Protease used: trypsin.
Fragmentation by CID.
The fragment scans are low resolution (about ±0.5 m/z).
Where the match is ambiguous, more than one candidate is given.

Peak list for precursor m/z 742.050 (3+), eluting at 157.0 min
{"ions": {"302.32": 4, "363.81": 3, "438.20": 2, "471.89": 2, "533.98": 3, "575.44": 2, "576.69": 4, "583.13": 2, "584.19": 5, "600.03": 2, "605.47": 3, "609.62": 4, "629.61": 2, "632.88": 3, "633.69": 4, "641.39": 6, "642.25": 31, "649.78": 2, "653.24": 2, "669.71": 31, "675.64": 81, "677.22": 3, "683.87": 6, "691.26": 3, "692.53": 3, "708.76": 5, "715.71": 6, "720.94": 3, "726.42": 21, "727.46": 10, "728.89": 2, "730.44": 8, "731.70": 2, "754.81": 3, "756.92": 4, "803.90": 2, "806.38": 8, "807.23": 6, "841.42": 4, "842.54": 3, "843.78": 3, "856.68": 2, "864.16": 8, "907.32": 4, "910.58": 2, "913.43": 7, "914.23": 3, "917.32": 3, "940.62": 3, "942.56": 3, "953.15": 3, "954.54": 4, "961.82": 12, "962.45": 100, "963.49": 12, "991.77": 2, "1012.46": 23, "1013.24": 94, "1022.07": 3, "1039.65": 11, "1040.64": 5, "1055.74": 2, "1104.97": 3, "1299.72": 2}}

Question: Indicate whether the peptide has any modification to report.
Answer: Negative.

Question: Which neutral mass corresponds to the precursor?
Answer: By the relation M = (m/z − 1.00728) × 3, M is 2223.128 Da.

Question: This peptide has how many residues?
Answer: Its length is 21 residues.

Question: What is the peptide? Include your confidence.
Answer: TVTPVDVGRDELTDPNSPLAK
Certainty: 99%

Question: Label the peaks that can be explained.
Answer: 302.32: b3, 642.25: b12++, 675.64: y19+++, 692.53: b13++, 726.42: y7, 727.46: y7 isotope, 756.92: y14++, 806.38: y15++, 841.42: y8, 864.16: y16++, 913.43: y17++, 942.56: y9, 962.45: y18++, 1012.46: y19++, 1039.65: b20++, 1055.74: y10, 1299.72: y12

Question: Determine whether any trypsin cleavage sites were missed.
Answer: Missed after R9; count 1.

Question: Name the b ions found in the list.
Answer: b3, b12, b13 and b20.